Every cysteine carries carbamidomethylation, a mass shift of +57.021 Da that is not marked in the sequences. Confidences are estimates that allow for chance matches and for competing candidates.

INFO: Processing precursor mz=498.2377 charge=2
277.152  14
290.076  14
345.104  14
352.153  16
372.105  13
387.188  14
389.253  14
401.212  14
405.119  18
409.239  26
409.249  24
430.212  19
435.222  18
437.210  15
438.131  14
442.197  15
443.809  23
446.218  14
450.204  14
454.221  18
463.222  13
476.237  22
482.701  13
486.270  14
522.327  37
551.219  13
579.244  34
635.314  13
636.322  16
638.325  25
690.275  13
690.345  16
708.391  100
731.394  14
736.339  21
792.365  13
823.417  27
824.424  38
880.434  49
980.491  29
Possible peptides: {"DGDGELYVK": "99%"}
Mods: none; Precursor error: +0.1 ppm; Matched intensity: 29%; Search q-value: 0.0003; From protein: Ribonuclease R (rnr, A0A0H3CAS2); Observed mass: 994.461 Da
Assigned peaks: [(345.104, "b(4)"), (409.249, "y(3)"), (522.327, "y(4)"), (708.391, "y(6)"), (823.417, "y(7)"), (880.434, "y(8)")]

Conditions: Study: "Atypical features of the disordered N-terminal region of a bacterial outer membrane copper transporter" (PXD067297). Sample from Caulobacter vibrioides NA1000. The sample: strain: NA1000; medium: PYE. The protease here was trypsin. Mass spectrometer: timsTOF Pro.